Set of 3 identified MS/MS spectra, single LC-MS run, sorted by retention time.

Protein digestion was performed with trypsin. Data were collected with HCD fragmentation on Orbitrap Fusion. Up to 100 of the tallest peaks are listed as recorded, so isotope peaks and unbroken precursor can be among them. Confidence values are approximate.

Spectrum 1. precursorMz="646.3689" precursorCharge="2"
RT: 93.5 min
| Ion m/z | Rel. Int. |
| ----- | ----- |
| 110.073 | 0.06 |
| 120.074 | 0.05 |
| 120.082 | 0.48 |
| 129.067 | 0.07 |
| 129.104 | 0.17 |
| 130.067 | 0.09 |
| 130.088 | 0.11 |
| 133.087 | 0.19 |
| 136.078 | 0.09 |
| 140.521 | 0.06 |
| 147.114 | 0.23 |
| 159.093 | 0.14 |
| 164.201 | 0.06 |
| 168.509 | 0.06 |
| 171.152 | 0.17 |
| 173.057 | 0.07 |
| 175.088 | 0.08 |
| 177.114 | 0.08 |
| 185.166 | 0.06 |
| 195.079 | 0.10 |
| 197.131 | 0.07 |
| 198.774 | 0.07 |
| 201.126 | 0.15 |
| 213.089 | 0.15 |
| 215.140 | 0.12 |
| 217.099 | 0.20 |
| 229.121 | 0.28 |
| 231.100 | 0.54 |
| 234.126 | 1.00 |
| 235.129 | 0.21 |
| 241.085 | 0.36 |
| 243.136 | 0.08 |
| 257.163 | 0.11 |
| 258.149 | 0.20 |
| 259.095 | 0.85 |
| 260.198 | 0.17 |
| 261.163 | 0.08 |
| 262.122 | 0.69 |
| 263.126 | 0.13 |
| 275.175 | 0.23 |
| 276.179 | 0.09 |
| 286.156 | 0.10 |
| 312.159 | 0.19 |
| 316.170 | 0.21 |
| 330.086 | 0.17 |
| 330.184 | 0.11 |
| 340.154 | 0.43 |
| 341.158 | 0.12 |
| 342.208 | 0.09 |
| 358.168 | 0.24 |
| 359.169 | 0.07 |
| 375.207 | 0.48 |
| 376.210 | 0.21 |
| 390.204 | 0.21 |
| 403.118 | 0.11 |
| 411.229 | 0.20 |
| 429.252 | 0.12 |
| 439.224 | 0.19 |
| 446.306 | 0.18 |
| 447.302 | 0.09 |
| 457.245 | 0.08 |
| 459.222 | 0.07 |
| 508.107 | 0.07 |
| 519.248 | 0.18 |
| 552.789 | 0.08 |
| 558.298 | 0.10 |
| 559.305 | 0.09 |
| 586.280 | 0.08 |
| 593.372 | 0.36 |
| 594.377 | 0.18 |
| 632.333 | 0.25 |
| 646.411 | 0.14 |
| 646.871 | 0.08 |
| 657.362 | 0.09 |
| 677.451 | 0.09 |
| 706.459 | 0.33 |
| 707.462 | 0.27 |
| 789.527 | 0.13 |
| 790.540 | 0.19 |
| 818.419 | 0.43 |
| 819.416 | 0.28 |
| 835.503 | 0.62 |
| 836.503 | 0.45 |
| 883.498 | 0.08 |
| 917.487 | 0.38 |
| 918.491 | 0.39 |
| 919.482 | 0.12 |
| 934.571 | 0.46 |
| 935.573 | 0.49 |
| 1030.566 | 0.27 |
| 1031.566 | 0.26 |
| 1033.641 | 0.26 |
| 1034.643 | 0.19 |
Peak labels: y1 = 147.114; y2 = 260.198; y4 = 446.306; y5 = 593.372; y6 = 706.459; y7 = 835.503; y8 = 934.571; y9 = 1033.641; b2 = 259.095; b3 = 358.168; b5 = 586.280; y1-H2O = 129.104; y1-NH3 = 130.088; b2-H2O = 241.085; b3-H2O = 340.154; b4-H2O = 439.224; a2 = 231.100; int VEI = 342.208; imm. F = 120.082; b3-H2O iso1 = 341.158; b3 iso1 = 359.169; y5 iso1 = 594.377; y6 iso1 = 707.462; y7 iso1 = 836.503; y8 iso1 = 935.573; y9 iso1 = 1034.643
Rank 1: EEVVEIFSVLK (high)
Further peaks fit a co-eluting peptide: NFIVWLEDQK/2 at m/z 646.35, with b2 = 262.122; y2 = 275.175; b3 = 375.207; y3 = 390.204; y4 = 519.248; y5 = 632.333; y6 = 818.419; y7 = 917.487; y8 = 1030.566

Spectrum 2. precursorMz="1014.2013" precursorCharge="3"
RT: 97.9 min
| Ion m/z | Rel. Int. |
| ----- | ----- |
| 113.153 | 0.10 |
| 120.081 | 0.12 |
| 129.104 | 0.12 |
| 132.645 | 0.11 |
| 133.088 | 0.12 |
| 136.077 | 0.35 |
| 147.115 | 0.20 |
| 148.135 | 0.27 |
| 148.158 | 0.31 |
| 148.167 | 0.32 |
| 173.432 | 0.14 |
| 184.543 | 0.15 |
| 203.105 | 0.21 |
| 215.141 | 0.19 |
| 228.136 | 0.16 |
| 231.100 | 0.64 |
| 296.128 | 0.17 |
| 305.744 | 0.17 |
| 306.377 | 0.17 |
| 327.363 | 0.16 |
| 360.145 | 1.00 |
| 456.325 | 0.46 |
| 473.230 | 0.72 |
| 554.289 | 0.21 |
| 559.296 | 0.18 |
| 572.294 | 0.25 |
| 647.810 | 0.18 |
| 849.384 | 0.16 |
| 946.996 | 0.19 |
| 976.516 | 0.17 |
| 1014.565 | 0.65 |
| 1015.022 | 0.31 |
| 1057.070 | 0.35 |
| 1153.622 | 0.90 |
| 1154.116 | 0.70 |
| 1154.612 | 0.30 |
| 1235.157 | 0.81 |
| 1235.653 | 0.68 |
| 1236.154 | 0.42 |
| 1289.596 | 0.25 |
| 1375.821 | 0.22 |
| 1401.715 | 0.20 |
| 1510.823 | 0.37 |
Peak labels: y1 = 147.115; y4 = 456.325; y14 = 1510.823; y22(2+) = 1153.622; y23(2+) = 1235.157; b2 = 231.100; b3 = 360.145; b4 = 473.230; y1-H2O = 129.104; b5-H2O = 554.289; a2 = 203.105; int NL = 228.136; imm. Y = 136.077; y22(2+) iso1 = 1154.116; y22(2+) iso2 = 1154.612; y23(2+) iso1 = 1235.653; y23(2+) iso2 = 1236.154
Rank 1: TEELVYPDTVNLGVAVDTDHGLM(+15.99)VPVIK (fairly high)

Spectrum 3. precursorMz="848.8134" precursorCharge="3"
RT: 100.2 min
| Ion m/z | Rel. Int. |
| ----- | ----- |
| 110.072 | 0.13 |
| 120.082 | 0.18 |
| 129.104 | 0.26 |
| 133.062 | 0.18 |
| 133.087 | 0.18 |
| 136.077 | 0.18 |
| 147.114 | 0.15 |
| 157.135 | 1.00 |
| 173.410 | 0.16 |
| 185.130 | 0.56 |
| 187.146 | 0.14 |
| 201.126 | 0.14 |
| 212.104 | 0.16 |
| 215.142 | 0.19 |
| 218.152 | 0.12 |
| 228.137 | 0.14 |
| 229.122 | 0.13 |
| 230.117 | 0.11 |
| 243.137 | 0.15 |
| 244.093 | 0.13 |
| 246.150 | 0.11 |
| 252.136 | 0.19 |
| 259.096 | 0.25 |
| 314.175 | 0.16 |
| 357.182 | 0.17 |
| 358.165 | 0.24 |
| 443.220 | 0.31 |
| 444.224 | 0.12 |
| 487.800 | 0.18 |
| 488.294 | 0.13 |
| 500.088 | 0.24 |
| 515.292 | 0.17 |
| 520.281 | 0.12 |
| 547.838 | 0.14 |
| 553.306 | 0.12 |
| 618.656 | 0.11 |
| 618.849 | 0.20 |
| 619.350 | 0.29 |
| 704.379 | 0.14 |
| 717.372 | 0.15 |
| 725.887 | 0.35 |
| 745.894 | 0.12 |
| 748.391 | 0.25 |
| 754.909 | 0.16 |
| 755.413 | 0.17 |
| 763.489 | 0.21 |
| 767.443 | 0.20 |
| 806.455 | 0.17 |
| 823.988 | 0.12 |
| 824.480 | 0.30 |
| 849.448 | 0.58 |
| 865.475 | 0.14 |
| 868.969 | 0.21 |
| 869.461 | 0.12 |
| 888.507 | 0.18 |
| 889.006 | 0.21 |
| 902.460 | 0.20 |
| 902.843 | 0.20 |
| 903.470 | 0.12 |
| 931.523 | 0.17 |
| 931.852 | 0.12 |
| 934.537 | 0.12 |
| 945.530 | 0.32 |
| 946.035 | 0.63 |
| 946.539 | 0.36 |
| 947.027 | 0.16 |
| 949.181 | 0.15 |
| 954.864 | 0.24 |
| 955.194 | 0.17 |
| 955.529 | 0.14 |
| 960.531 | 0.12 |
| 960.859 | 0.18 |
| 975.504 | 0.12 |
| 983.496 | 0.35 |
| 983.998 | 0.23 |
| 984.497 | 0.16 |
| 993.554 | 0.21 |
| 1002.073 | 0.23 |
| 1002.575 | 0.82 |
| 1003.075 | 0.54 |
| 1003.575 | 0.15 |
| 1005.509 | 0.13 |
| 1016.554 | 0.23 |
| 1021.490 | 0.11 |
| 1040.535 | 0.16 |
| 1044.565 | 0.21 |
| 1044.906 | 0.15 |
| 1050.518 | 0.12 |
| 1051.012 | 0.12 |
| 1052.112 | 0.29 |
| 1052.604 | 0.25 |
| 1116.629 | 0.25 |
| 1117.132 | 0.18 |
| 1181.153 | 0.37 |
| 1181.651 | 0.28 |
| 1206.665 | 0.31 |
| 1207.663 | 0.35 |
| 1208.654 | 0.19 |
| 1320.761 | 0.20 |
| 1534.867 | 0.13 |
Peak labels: y1 = 147.114; y2 = 218.152; y7 = 806.455; y8 = 934.537; y11 = 1206.665; y14(2+) = 767.443; y15(2+) = 823.988; y16(2+) = 888.507; y17(2+) = 945.530; y18(2+) = 1002.073; b2 = 185.130; b3 = 314.175; b4 = 443.220; y1-H2O = 129.104; y2-NH3 = 201.126; y18-NH3(2+) = 993.554; b11-H2O = 1207.663; b12-H2O = 1320.761; a2 = 157.135; int INE = 357.182; int EEV = 358.165; imm. Y = 136.077; b4 iso1 = 444.224; y16(2+) iso1 = 889.006; y17(2+) iso1 = 946.035; y17(2+) iso2 = 946.539
Rank 1: AIEEVINELTLISGQKPYQTVAK (high)